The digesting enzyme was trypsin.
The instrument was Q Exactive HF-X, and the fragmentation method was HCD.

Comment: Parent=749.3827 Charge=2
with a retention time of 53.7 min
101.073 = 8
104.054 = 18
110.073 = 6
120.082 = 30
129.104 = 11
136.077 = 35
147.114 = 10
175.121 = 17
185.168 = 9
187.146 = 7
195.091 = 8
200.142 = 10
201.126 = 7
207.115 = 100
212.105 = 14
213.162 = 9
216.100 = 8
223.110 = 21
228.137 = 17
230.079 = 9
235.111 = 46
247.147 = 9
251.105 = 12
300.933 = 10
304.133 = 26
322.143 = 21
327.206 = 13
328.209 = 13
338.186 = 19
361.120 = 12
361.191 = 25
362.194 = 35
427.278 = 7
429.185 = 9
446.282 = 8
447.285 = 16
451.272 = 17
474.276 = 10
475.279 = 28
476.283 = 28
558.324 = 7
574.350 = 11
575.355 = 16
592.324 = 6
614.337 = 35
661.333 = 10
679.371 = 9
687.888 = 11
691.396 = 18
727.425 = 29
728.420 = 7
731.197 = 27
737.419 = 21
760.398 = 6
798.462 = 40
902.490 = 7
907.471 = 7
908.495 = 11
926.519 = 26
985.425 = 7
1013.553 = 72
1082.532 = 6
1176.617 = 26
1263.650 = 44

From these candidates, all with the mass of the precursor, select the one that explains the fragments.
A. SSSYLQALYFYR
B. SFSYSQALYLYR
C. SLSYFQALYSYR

Pick B, SFSYSQALYLYR. Per candidate, the matched b and y ions number 2 for A, 12 for B and 3 for C.

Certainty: high, 99%
Peaks accounted for:
101.073  imm(Q)
120.082  imm(F)
136.077  imm(Y)
175.121  y1
207.115  a2
216.100  int. SQ
223.110  int. SY-28
235.111  b2
251.105  int. SY
304.133  b3-18
322.143  b3
338.186  y2
451.272  y3
614.337  y4
727.425  y5
798.462  y6
926.519  y7
1013.553  y8
1176.617  y9
1263.650  y10